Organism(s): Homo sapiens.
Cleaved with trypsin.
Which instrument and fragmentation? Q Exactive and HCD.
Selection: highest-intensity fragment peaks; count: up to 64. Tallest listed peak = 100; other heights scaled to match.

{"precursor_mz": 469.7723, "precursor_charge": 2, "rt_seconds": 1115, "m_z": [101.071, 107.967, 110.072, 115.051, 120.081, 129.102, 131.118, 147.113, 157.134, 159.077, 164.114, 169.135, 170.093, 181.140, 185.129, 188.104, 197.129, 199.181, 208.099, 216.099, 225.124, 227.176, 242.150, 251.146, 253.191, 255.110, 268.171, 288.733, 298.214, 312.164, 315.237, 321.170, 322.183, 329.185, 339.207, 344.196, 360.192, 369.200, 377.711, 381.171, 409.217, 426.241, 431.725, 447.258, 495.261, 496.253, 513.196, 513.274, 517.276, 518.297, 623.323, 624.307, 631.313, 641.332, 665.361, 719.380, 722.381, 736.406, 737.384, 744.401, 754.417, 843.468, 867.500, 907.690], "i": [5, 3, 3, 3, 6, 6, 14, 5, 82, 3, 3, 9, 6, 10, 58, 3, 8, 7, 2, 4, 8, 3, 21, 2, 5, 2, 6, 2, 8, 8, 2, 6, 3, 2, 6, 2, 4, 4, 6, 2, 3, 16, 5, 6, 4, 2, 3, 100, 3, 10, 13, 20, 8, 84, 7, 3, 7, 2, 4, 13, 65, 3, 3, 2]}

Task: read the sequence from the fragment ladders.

With a charge of 2+, the precursor at m/z 469.7723 amounts to 937.530 Da as a neutral molecule.

The y series is read from the C-terminus and starts from water plus a proton (19.018):
y1 181.140: +162.122 = R(+6.02)
y2 268.171: +87.031 = S
y3 339.207: +71.036 = A
y4 426.241: +87.034 = S
y5 513.274: +87.033 = S
y6 641.332: +128.058 = Q
y7 754.417: +113.085 = L/I
y8 867.500: +113.083 = L/I
Final y -> MH+: 71.04 = A

b series, read from the N-terminus, beginning at a proton (1.007):
b2 185.129: +184.122 = a gap that fits A + L/I (order open)
b3 298.214: +113.085 = L/I

Match: ALLQSSASR[Label:13C(6)], calculated mass 937.529 Da. Caveat: nothing in these steps tells L from I.

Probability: 99%
Interpreted peaks: y5 = 513.274, y6 = 641.332, a2 = 157.134, y7 = 754.417, b2 = 185.129, int. LQ = 242.150, y6-NH3 = 624.307, y4 = 426.241, y6-H2O = 623.323, y1 = 181.140, b3 = 298.214, y6-H2O^2 = 312.164, int. LL-CO = 199.181, y2 = 268.171, y7^2 = 377.711, y3 = 339.207, y6^2 = 321.170, imm. Q = 101.071, y7-NH3 = 737.384, y5-H2O = 495.261, int. QS = 216.099, y7-NH3^2 = 369.200, int. SA = 159.077, y3-NH3 = 322.183, y8 = 867.500, y1-NH3 = 164.114, y4-NH3 = 409.217, int. LL = 227.176, int. QS-CO = 188.104, y2-NH3 = 251.146, y7-H2O = 736.406, int. LQS = 329.185